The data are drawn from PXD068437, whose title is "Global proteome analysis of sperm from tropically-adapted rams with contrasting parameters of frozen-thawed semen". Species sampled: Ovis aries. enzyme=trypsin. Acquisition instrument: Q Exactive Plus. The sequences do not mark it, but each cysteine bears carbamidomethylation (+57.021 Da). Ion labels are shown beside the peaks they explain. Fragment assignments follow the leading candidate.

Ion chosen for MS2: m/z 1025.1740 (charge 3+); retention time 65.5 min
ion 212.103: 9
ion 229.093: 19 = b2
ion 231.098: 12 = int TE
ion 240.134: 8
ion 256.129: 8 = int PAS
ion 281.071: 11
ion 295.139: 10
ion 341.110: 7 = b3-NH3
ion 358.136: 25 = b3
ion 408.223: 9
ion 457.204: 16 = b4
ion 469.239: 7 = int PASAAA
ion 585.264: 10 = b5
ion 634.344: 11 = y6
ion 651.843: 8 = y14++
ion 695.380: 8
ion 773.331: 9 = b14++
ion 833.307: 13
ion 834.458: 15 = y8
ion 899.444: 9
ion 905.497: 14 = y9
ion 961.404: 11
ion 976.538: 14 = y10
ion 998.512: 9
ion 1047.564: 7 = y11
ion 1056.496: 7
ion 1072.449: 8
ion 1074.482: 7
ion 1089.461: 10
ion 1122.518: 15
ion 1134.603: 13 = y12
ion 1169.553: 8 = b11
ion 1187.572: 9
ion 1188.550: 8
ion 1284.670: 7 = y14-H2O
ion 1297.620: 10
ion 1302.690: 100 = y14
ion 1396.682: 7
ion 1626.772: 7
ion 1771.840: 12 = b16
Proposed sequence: NNEVQKPSSANCTDLIPASAAASLTEVTGK
Confidence: 90%
PTMs: only the fixed ones; Error: -1.0 ppm; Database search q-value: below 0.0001; Organism: Ovis aries; Measured neutral mass: 3072.500 Da; Order taken from the database: K6-N11, C12-D14, P17-A18, S23-L24, T25-K30